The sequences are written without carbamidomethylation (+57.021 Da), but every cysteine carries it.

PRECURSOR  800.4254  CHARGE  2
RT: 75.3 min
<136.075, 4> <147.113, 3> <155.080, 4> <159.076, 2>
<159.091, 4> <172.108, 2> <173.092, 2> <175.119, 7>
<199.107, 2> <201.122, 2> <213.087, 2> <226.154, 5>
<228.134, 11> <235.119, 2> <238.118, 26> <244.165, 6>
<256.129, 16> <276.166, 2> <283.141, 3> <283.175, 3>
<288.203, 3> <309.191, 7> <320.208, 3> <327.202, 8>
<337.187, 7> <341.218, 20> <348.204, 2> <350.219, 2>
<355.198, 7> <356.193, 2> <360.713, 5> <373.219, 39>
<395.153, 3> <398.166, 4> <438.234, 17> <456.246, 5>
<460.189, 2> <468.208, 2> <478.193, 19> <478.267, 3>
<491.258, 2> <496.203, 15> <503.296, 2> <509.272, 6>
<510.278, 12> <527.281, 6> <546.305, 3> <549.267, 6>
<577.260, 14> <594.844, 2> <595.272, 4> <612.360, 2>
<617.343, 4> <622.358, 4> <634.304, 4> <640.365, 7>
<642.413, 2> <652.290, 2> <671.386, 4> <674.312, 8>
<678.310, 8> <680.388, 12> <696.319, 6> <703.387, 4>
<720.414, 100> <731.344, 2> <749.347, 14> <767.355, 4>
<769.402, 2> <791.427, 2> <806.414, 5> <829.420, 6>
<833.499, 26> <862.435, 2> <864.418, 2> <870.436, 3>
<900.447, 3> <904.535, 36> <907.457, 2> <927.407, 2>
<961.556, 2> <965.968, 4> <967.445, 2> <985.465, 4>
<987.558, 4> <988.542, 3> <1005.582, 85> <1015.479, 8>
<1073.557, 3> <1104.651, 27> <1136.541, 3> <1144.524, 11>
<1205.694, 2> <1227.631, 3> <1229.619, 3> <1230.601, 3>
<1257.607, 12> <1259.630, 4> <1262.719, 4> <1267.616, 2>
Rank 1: [Gln->pyro-Glu]-QEPGTVTALPLHPTR [99%]
Elemental formula: C71H114N20O22
Precursor mass error: -3.4 ppm
Matched intensity: 67%
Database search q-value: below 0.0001
Protein: Myelin regulatory factor (MYRF, Q9Y2G1)
Residues: 277-291
Organism: Homo sapiens
Observed mass: 1598.836 Da
Order not fixed by the main ion series: Q1-E2, P10-L11
Peak identities:
175.12: y1 +R
276.17: y2 +T
373.22: y3 +P
510.28: y4 +H
720.41: y6 +PL
833.50: y7 +L
904.54: y8 +A
1005.58: y9 +T
503.30: y9++
1104.65: y10 +V
1205.69: y11 +T
1262.72: y12 +G
680.39: y13++ +P
395.15: b4
496.20: b5 +T
595.27: b6 +V
696.32: b7 +T
767.36: b8 +A
1227.63: b12
356.19: y3-NH3
703.39: y6-NH3
594.84: y11-NH3++
671.39: y13-H2O++
478.19: b5-H2O
577.26: b6-H2O
678.31: b7-H2O
749.35: b8-H2O
862.44: b9-H2O
1073.56: b11-NH3
213.09: a2
468.21: a5
791.43: parent-H2O++
155.08: int(PG)
159.08: int(GT)
173.09: int(TA)
199.11: int(PT)
201.12: int(TV)
235.12: int(HP)
238.12: int(PGT-H2O)
256.13: int(PGT)
348.20: int(PLH)
355.20: int(PGTV)
456.25: int(PGTVT)
527.28: int(PGTVTA)
Likely interfering peptide: FRLEAPDADELPKGEFDPGQDTYQHPPK, charge 4, m/z 800.13; its peaks: y1 147.11, y2 244.17, y3 341.22, b4 546.31, b5 617.34, y6 769.40, b7 829.42, b9 1015.48, b10 1144.52, b11 1257.61

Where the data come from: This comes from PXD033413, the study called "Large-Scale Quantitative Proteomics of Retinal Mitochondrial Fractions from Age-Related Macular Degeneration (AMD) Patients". The sample under study is from Homo sapiens. Sample details: material: retinal pigment epithelium, organelle-enriched fraction; clinical group: early AMD (Minnesota Grading System stage 2). Cleaved with trypsin. Mass spectrometer: Orbitrap Fusion Lumos.